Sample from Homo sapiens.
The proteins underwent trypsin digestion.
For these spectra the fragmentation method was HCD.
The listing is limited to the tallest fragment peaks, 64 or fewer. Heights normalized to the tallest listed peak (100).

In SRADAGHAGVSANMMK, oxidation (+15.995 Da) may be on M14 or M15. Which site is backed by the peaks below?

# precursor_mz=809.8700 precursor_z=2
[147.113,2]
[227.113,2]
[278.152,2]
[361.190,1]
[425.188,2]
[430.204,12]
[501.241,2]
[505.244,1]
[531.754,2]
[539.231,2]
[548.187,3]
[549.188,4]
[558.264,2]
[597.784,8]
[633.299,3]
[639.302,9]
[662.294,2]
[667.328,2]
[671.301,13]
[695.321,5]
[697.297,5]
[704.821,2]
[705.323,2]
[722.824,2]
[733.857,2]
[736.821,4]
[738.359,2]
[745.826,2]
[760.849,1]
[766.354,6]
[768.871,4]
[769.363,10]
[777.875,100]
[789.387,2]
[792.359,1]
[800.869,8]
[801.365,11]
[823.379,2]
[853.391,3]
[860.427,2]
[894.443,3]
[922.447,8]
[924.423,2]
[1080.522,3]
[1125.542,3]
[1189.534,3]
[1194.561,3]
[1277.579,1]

The modification is placed on M14, which gives SRADAGHAGVSANM(ox)MK. The observation of y2 at 278.152 and b14 2+ at 671.301 is consistent with M14 and inconsistent with M15.

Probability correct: 90%
Identified fragments: 147.11 = y1, 227.11 = b2-NH3, 278.15 = y2, 361.19 = y3-CH4SO, 425.19 = y3, 430.20 = b4, 501.24 = b5, 505.24 = b11 2+, 531.75 = b12-H2O 2+, 539.23 = y4, 558.26 = b6, 597.78 = b13 2+, 633.30 = y6-CH4SO, 662.29 = b14-H2O 2+, 667.33 = a7, 671.30 = b14 2+, 695.32 = b7, 697.30 = y6, 736.82 = b15 2+, 738.36 = a8, 766.35 = b8, 777.88 = precursor-CH4SO 2+, 789.39 = y8-CH4SO, 800.87 = precursor-H2O 2+, 801.37 = precursor-NH3 2+, 823.38 = b9, 853.39 = y8, 860.43 = y9-CH4SO, 922.45 = b10, 924.42 = y9, 1080.52 = b12, 1125.54 = y12-CH4SO, 1189.53 = y12, 1194.56 = b13